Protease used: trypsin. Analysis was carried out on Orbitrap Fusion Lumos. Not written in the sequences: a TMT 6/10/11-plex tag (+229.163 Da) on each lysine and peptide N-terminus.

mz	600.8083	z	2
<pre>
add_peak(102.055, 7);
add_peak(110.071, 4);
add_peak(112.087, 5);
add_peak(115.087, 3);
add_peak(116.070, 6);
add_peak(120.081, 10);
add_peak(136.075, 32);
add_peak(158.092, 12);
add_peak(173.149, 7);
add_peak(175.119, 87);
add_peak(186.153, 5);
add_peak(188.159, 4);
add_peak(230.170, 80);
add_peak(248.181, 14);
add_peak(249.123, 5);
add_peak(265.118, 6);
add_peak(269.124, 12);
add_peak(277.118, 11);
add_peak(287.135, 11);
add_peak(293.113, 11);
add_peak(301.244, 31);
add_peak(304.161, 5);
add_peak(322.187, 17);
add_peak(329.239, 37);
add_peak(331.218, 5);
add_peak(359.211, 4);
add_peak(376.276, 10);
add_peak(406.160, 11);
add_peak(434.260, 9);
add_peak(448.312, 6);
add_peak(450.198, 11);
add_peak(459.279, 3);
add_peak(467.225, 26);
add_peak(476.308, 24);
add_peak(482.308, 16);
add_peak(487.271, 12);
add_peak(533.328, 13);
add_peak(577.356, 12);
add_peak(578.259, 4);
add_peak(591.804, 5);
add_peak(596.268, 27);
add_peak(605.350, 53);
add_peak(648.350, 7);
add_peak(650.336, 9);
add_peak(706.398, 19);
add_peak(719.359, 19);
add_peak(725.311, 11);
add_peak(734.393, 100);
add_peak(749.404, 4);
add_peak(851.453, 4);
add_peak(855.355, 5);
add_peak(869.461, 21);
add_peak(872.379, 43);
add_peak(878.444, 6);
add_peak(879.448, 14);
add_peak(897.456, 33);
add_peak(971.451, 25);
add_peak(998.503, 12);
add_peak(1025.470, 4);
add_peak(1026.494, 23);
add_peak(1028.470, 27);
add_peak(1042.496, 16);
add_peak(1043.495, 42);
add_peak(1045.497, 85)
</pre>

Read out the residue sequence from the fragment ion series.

At charge 2+, a precursor m/z of 600.8083 gives a neutral mass of 1199.602 Da.

y ladder (C-terminus first), start = water + proton (19.018):
y1 175.119: +156.101 = R
y2 304.161: +129.042 = E
y3 467.225: +163.064 = Y
y4 596.268: +129.043 = E
y5 725.311: +129.043 = E
y6 872.379: +147.068 = F
Step from the final y ion to the whole peptide (MH+): 328.23 = V with the terminal +229.16

Reading the b ions from the N-terminus, with a proton (1.007) as the start:
b1 329.239: +328.232 = V with the terminal +229.16
b2 476.308: +147.069 = F
b3 605.350: +129.042 = E
b4 734.393: +129.043 = E
b5 897.456: +163.063 = Y
b6 1026.494: +129.038 = E
From the final b ion to the full peptide (MH+, water subtracted): 156.10 = R

The spectrum matches VFEEYER, whose calculated mass is 1199.603 Da.

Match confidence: very strong
Interpreted peaks:
imm. E 102.06
imm. R-NH3 112.09
imm. F 120.08
imm. Y 136.08
y(1)-NH3 158.09
y(1) 175.12
intact tag 230.17
internal FE-CO 249.12
internal EY-CO 265.12
internal FE 277.12
y(2)-NH3 287.14
internal EY 293.11
a(1) 301.24
y(2) 304.16
b(1) 329.24
internal FEE 406.16
a(2) 448.31
y(3)-NH3 450.20
y(3) 467.23
b(2) 476.31
a(3) 577.36
y(4)-H2O 578.26
precursor-H2O++ 591.80
y(4) 596.27
b(3) 605.35
a(4) 706.40
y(5) 725.31
b(4) 734.39
y(6)-NH3 855.36
a(5) 869.46
y(6) 872.38
b(5)-H2O 879.45
b(5) 897.46
a(6) 998.50
b(6) 1026.49